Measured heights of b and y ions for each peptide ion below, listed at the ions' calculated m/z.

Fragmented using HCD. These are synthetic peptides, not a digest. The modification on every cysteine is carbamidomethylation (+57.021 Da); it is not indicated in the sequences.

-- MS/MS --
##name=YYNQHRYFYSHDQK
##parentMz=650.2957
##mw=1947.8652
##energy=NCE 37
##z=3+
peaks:
m/z 147.113 relInt 82 assignment y1
m/z 275.171 relInt 59 assignment y2
m/z 327.134 relInt 41 assignment b2
m/z 390.198 relInt 24 assignment y3
m/z 527.257 relInt 18 assignment y4
m/z 586.767 relInt 18 assignment b8++
m/z 614.289 relInt 53 assignment y5
m/z 690.826 relInt 41 assignment y10++
m/z 777.353 relInt 18 assignment y6
m/z 811.877 relInt 100 assignment y12++
m/z 893.408 relInt 24 assignment y13++
m/z 924.421 relInt 18 assignment y7
m/z 1172.527 relInt 47 assignment b8

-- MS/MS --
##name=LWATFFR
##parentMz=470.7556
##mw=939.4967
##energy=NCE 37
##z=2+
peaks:
m/z 175.119 relInt 25 assignment y1
m/z 300.171 relInt 11 assignment b2
m/z 322.187 relInt 6 assignment y2
m/z 469.256 relInt 8 assignment y3
m/z 570.303 relInt 23 assignment y4
m/z 641.341 relInt 100 assignment y5
m/z 827.420 relInt 24 assignment y6

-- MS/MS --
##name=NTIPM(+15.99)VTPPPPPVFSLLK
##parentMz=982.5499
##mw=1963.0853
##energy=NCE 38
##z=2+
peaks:
m/z 147.113 relInt 4 assignment y1
m/z 216.098 relInt 18 assignment b2
m/z 260.197 relInt 5 assignment y2
m/z 329.182 relInt 5 assignment b3
m/z 373.281 relInt 2 assignment y3
m/z 460.313 relInt 5 assignment y4
m/z 499.308 relInt 8 assignment y9++
m/z 547.834 relInt 7 assignment y10++
m/z 596.360 relInt 8 assignment y11++
m/z 607.381 relInt 8 assignment y5
m/z 803.503 relInt 12 assignment y7
m/z 900.555 relInt 44 assignment y8
m/z 997.608 relInt 100 assignment y9
m/z 1094.661 relInt 66 assignment y10
m/z 1191.714 relInt 61 assignment y11
m/z 1292.761 relInt 6 assignment y12

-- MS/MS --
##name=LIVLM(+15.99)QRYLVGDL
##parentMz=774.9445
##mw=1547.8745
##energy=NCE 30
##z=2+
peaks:
m/z 132.102 relInt 26 assignment y1
m/z 227.175 relInt 100 assignment b2
m/z 247.129 relInt 22 assignment y2
m/z 304.150 relInt 12 assignment y3
m/z 326.244 relInt 37 assignment b3
m/z 403.219 relInt 17 assignment y4
m/z 435.765 relInt 13 assignment b7++
m/z 439.328 relInt 3 assignment b4
m/z 516.303 relInt 3 assignment y5
m/z 517.297 relInt 25 assignment b8++
m/z 573.839 relInt 7 assignment b9++
m/z 586.363 relInt 3 assignment b5
m/z 709.397 relInt 2 assignment b12++
m/z 835.467 relInt 9 assignment y7
m/z 870.523 relInt 10 assignment b7
m/z 963.526 relInt 20 assignment y8
m/z 1033.586 relInt 18 assignment b8
m/z 1110.561 relInt 28 assignment y9
m/z 1146.670 relInt 29 assignment b9
m/z 1223.645 relInt 32 assignment y10
m/z 1245.739 relInt 18 assignment b10
m/z 1302.760 relInt 4 assignment b11
m/z 1322.714 relInt 32 assignment y11
m/z 1417.787 relInt 4 assignment b12

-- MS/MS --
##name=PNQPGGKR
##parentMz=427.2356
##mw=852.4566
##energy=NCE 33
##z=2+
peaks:
m/z 175.119 relInt 46 assignment y1
m/z 212.103 relInt 47 assignment b2
m/z 257.658 relInt 3 assignment y5++
m/z 340.162 relInt 15 assignment b3
m/z 378.709 relInt 4 assignment y7++
m/z 417.257 relInt 11 assignment y4
m/z 514.310 relInt 100 assignment y5
m/z 642.368 relInt 26 assignment y6
m/z 756.411 relInt 36 assignment y7

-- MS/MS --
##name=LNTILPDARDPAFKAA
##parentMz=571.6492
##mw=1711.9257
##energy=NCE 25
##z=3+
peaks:
m/z 161.092 relInt 5 assignment y2
m/z 228.134 relInt 55 assignment b2
m/z 289.187 relInt 6 assignment y3
m/z 329.182 relInt 30 assignment b3
m/z 436.255 relInt 2 assignment y4
m/z 442.266 relInt 11 assignment b4
m/z 473.759 relInt 46 assignment y9++
m/z 531.272 relInt 3 assignment y10++
m/z 555.350 relInt 3 assignment b5
m/z 579.799 relInt 100 assignment y11++
m/z 604.345 relInt 16 assignment y6
m/z 636.341 relInt 86 assignment y12++
m/z 692.883 relInt 34 assignment y13++
m/z 743.407 relInt 66 assignment y14++
m/z 800.428 relInt 17 assignment y15++
m/z 946.510 relInt 1 assignment y9
m/z 1158.590 relInt 5 assignment y11

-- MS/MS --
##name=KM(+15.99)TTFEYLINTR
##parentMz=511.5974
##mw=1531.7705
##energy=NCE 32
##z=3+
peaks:
m/z 175.119 relInt 15 assignment y1
m/z 252.150 relInt 2 assignment y4++
m/z 276.138 relInt 2 assignment b2
m/z 276.167 relInt 7 assignment y2
m/z 377.185 relInt 2 assignment b3
m/z 377.676 relInt 3 assignment b6++
m/z 390.210 relInt 47 assignment y3
m/z 459.207 relInt 2 assignment b7++
m/z 478.233 relInt 7 assignment b4
m/z 503.294 relInt 100 assignment y4
m/z 616.378 relInt 44 assignment y5
m/z 625.301 relInt 13 assignment b5
m/z 754.344 relInt 31 assignment b6
m/z 779.441 relInt 22 assignment y6
m/z 917.407 relInt 20 assignment b7
m/z 1030.491 relInt 4 assignment b8

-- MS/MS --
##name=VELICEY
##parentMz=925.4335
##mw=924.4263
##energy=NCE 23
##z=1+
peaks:
m/z 182.081 relInt 2 assignment y1
m/z 229.118 relInt 7 assignment b2
m/z 311.124 relInt 2 assignment y2
m/z 342.202 relInt 41 assignment b3
m/z 455.286 relInt 25 assignment b4
m/z 471.154 relInt 100 assignment y3
m/z 584.238 relInt 23 assignment y4
m/z 615.317 relInt 27 assignment b5
m/z 697.323 relInt 18 assignment y5
m/z 744.360 relInt 46 assignment b6
m/z 826.365 relInt 1 assignment y6